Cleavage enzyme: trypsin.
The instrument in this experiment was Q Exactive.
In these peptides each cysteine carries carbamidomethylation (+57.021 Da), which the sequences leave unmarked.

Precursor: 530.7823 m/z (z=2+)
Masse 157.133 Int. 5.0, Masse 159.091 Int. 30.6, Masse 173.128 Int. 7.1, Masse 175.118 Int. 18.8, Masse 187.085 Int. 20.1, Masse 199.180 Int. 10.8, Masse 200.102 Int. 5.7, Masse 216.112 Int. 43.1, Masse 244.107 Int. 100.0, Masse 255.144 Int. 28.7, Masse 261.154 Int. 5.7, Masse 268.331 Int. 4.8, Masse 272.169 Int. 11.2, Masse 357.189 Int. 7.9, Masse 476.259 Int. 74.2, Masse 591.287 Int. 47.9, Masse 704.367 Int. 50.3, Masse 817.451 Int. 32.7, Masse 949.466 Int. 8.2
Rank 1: GWILDGFPR
Posterior probability: 0.50
Competing matches: GWLLDGFPR [0.50]
The I/L forms fit the peaks equally well.
Observed mass: 1059.550 Da
Peak annotations, assuming the first: 244.107 is b2; 476.259 is y4; 704.367 is y6; 591.287 is y5; 216.112 is a2; 817.451 is y7; 159.091 is immonium W; 255.144 is y2-NH3; 175.118 is y1; 272.169 is y2; 357.189 is b3